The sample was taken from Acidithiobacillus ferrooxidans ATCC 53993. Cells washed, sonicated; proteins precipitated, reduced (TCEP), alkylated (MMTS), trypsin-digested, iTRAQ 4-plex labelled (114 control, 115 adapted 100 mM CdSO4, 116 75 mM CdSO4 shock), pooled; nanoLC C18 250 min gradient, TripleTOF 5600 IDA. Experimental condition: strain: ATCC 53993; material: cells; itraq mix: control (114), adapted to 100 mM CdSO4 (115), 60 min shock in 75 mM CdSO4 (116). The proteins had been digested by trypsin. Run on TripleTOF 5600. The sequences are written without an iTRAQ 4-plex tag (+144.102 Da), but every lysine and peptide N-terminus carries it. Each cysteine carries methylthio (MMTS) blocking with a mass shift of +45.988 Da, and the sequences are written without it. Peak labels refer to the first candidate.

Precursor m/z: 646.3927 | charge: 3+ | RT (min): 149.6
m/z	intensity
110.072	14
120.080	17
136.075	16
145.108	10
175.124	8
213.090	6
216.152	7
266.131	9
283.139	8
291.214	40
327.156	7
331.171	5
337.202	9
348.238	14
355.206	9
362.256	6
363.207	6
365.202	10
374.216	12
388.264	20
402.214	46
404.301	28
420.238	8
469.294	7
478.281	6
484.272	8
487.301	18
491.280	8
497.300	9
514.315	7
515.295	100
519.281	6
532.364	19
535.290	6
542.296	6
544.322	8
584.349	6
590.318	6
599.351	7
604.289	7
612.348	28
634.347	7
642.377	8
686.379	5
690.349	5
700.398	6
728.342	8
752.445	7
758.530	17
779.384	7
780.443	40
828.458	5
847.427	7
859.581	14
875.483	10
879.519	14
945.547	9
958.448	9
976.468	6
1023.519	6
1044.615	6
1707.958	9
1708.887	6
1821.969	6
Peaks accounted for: 291.214 y1 +K, 404.301 y2 +L, 532.364 y3 +Q, 758.530 y5 +LL, 859.581 y6 +T, 216.152 b1 +A, 402.214 b3 +GE, 515.295 b4 +L, 612.348 b5 +P, 780.443 b7 +PA, 879.519 b8 +V, 374.216 a3, 487.301 a4, 752.445 a7
Candidates, best first:
#1 AGELPPAVAQTLLQLK (confidence 0.99)
Modifications: only the fixed ones
Molecular formula: C83[13C]6H153N21[15N]2O24
Explained intensity: 49%
Protein match: Chaperone SurA (surA, B7JA08)
Residues: 240-255
Protein's organism: Acidithiobacillus ferrooxidans